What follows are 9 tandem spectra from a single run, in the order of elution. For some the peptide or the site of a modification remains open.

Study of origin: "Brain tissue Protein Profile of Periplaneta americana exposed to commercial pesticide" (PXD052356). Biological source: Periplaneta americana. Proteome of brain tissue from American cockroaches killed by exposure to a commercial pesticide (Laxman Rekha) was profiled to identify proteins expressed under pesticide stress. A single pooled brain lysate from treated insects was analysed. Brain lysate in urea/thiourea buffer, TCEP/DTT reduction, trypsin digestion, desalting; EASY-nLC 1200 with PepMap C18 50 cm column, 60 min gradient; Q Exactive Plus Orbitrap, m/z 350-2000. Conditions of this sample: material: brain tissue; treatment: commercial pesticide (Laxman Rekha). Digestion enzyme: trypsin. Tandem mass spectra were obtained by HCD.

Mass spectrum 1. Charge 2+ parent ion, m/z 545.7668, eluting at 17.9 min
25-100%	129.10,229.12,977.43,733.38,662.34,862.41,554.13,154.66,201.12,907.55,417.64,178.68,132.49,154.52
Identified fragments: 129.10 = y1-H2O; 201.12 = a2; 229.12 = b2; 662.34 = y6; 733.38 = y7; 862.41 = y8; 977.43 = y9
Potential peptides:
#1 LDEAESN(deam)ALK	more likely than not

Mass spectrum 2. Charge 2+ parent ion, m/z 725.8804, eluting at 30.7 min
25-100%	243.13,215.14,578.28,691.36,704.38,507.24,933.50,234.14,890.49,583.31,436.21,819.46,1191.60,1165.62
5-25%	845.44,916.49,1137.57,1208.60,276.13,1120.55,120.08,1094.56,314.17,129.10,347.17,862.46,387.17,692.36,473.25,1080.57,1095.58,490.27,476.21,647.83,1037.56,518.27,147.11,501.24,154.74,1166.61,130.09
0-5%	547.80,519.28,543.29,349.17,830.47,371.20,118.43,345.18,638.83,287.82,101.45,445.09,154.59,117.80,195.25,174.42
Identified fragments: 120.08 = F immonium; 129.10 = y1-H2O; 130.09 = y1-NH3; 147.11 = y1; 215.14 = a2; 234.14 = y2; 243.13 = b2; 276.13 = int AGF; 314.17 = b3; 347.17 = int AGFA; 349.17 = y3; 371.20 = b4; 436.21 = y4; 490.27 = a5; 507.24 = y5; 518.27 = b5; 543.29 = b11-NH3^2; 578.28 = y6; 691.36 = y7; 845.44 = y8-NH3; 862.46 = y8; 916.49 = y9-NH3; 933.50 = y9; 1080.57 = y10; 1191.60 = y12-NH3
Potential peptides:
#1 LEAGFAK(carb)LAASDSK	highly likely

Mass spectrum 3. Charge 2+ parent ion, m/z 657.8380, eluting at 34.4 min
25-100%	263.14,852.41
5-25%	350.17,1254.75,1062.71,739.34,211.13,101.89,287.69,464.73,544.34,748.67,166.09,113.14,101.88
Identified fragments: 166.09 = y1; 263.14 = y2; 350.17 = y3; 739.34 = b7; 852.41 = b8
Potential peptides:
#1 VQTSHDALISPF	highly likely

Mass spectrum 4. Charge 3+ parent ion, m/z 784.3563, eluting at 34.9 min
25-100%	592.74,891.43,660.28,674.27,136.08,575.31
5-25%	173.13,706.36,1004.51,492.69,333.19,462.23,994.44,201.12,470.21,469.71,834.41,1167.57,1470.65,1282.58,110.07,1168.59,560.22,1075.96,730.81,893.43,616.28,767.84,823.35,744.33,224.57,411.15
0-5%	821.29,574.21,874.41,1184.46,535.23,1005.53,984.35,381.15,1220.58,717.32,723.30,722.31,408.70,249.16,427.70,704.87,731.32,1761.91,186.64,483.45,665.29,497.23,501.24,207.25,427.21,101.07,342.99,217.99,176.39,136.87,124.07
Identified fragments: 101.07 = Q immonium; 110.07 = H immonium; 136.08 = Y immonium; 173.13 = a2; 201.12 = b2; 333.19 = y3; 381.15 = int HDQ; 408.70 = y7-H2O^2; 462.23 = y4; 469.71 = b8^2; 470.21 = b8^2 M+1; 501.24 = b4; 535.23 = b9^2; 575.31 = y5; 592.74 = b10^2; 616.28 = b5; 674.27 = b11^2; 706.36 = y6; 722.31 = b12-NH3^2; 730.81 = b12^2; 744.33 = b6; 823.35 = b14^2; 834.41 = y7; 874.41 = y8-NH3; 891.43 = y8; 994.44 = y17^2; 1004.51 = y9; 1075.96 = y18^2; 1167.57 = y10; 1184.46 = b10; 1470.65 = y13
Potential peptides:
#1 SLYHDQHGMDYLGQMIEGTR	almost certain

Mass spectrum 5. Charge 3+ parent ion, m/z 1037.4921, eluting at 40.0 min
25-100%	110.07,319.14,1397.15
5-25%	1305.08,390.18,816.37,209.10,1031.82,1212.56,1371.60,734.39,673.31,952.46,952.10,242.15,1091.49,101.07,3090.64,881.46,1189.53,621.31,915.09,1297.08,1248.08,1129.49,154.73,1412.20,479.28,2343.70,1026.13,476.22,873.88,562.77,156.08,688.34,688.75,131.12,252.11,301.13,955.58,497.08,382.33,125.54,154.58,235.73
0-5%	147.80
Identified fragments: 101.07 = Q immonium; 110.07 = H immonium; 209.10 = int AH; 242.15 = b2; 252.11 = int HN; 301.13 = y2-H2O; 319.14 = y2; 390.18 = y3; 562.77 = b9^2; 621.31 = b5; 673.31 = y11^2; 688.34 = y6; 734.39 = b6; 881.46 = b7; 1031.82 = p-NH3^3
Potential peptides:
#1 LQQHNLFQDQIDIGDHYDIEANIAHY	highly likely

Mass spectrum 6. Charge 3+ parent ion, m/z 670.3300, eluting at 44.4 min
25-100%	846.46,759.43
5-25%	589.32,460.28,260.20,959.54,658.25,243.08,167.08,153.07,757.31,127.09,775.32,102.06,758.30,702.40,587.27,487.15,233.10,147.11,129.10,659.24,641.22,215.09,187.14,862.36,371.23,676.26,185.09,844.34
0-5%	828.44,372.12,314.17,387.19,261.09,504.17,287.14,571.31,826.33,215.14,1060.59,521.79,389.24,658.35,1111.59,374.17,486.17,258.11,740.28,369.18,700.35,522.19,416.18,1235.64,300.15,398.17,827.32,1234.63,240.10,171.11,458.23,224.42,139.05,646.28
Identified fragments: 102.06 = a1; 129.10 = y1-H2O; 147.11 = y1; 171.11 = int GL; 187.14 = int TL-CO; 215.14 = int TL; 233.10 = a2; 243.08 = b2-H2O; 260.20 = y2; 261.09 = b2; 287.14 = int DK(carb); 300.15 = int GLE; 314.17 = int LEA; 371.23 = y3-H2O; 372.12 = b3-H2O; 387.19 = int SGLE; 389.24 = y3; 398.17 = int EDK(carb)-H2O; 416.18 = int EDK(carb); 460.28 = y4; 487.15 = b4-H2O; 521.79 = y10-H2O^2; 571.31 = y5-H2O; 589.32 = y5; 658.25 = b5-H2O; 658.35 = y13-H2O^2; 659.24 = b5-NH3; 676.26 = b5; 702.40 = y6; 757.31 = b6-H2O; 758.30 = b6-NH3; 759.43 = y7; 775.32 = b6; 828.44 = y8-H2O; 844.34 = b7-H2O; 846.46 = y8; 862.36 = b7; 959.54 = y9; 1060.59 = y10
Potential peptides:
#1 EMEDK(carb)VSSTLSGLEAELK	highly likely

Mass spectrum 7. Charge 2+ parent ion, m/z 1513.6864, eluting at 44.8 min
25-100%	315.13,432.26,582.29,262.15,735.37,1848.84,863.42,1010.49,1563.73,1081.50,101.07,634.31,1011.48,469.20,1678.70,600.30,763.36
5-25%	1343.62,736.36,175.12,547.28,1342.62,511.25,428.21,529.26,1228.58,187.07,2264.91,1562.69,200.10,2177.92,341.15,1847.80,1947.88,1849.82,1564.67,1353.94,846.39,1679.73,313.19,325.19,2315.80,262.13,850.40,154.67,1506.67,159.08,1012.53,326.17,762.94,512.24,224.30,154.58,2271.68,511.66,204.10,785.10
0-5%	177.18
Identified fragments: 101.07 = Q immonium; 159.08 = a2; 175.12 = y1; 187.07 = b2; 200.10 = int AQ; 262.15 = y2; 313.19 = int AQI; 315.13 = b3; 428.21 = b4; 432.26 = y4; 511.25 = b5-H2O; 512.24 = b5-NH3; 529.26 = b5; 547.28 = y5; 582.29 = b6-H2O; 600.30 = b6; 634.31 = y6; 735.37 = y7; 763.36 = b7; 846.39 = y8-NH3; 850.40 = b8; 863.42 = y8; 1010.49 = y9; 1228.58 = y11; 1343.62 = y12; 1506.67 = y13; 1563.73 = y14; 1678.70 = y15; 1848.84 = y17; 1947.88 = y18
Potential peptides:
#1 DAQITAYSNDVGLDGYN(deam)FAFQTSDGISR	almost certain

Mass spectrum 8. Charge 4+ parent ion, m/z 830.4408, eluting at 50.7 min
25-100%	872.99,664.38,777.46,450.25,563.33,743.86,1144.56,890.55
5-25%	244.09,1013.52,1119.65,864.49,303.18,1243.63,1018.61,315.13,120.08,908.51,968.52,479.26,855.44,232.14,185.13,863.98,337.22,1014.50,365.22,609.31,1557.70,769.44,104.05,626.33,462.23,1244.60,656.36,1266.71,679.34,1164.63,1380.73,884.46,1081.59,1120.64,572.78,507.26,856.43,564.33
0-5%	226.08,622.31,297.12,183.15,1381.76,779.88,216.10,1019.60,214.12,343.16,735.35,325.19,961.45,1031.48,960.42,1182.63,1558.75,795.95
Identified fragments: 104.05 = M immonium; 120.08 = F immonium; 185.13 = b2; 214.12 = int VN; 216.10 = int NE-CO; 226.08 = int NE-H2O; 232.14 = y2; 244.09 = int NE; 297.12 = int NEA-H2O; 303.18 = y3; 315.13 = int NEA; 325.19 = int PIN; 343.16 = int VNE; 450.25 = y4; 507.26 = b9^2; 563.33 = y5; 572.78 = b10^2; 622.31 = b11^2; 656.36 = b6; 664.38 = y6; 679.34 = b12^2; 735.35 = b13-NH3^2; 743.86 = b13^2; 769.44 = b7; 777.46 = y7; 795.95 = y14^2; 884.46 = b8; 890.55 = y8; 1013.52 = b9; 1018.61 = y9; 1119.65 = y10; 1144.56 = b10; 1243.63 = b11; 1266.71 = y11
Potential peptides:
#1 LAVDKELDEMVNEAP(ox)GPINFTQLLTLFAGR at M+1	highly likely

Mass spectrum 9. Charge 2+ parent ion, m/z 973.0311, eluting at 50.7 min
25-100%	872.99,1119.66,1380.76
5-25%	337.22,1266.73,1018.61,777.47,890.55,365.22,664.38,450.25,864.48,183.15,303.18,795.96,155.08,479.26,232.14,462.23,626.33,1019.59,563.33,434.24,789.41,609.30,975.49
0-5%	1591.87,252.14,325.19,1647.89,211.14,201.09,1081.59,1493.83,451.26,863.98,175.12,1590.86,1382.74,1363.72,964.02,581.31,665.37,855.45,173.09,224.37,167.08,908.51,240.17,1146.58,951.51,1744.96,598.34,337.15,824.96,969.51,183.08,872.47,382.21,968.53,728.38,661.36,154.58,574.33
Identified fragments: 155.08 = int PG; 173.09 = a2; 175.12 = y1; 183.08 = b2-H2O; 183.15 = int PI-CO; 201.09 = b2; 211.14 = int PI; 232.14 = y2; 252.14 = int PGP; 303.18 = y3; 325.19 = int PIN; 337.15 = b4-H2O; 365.22 = int PGPI; 450.25 = y4; 479.26 = int PGPIN; 563.33 = y5; 626.33 = int PGPINF; 664.38 = y6; 777.47 = y7; 795.96 = y14^2; 864.48 = y16-NH3^2; 872.99 = y16^2; 890.55 = y8; 908.51 = y17^2; 1018.61 = y9; 1119.66 = y10; 1266.73 = y11; 1380.76 = y12; 1382.74 = b13
Potential peptides:
#1 EAPGPINFTQLLTLFAGR	almost certain